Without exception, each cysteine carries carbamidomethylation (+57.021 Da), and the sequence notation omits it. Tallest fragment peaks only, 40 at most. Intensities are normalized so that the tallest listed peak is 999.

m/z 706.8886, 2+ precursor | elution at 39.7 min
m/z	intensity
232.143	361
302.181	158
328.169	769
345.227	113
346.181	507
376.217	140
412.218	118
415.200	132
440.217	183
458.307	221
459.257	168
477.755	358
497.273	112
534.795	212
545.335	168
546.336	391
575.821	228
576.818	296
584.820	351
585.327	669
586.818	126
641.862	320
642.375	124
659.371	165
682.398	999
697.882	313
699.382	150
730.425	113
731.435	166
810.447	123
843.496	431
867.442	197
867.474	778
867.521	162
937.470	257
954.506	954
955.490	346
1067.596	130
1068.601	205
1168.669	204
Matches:
1. MLTLSGQHSIIGR	near certain
Molecular formula: C60H105N19O18S | Error: +1.5 ppm | Share of listed intensity explained: 57% | Cleavages seen: 10 of 12 | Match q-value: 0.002 | Observed mass: 1411.763 Da | Cleavage: one end was not made by the enzyme
Fragment assignments: 232.143 -> y2, 345.227 -> y3, 458.307 -> y4, 545.335 -> y5, 682.398 -> y6, 810.447 -> y7, 867.474 -> y8, 954.506 -> y9, 477.755 -> y9++, 1067.596 -> y10, 584.820 -> y11++, 346.181 -> b3, 459.257 -> b4, 575.821 -> y11-H2O++, 328.169 -> b3-H2O, 937.470 -> b9-H2O, 697.882 -> prec-H2O++

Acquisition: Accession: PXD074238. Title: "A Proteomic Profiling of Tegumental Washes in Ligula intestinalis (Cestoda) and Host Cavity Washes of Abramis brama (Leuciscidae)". Peptides were generated by digestion with trypsin. Mass spectrometer: timsTOF Pro.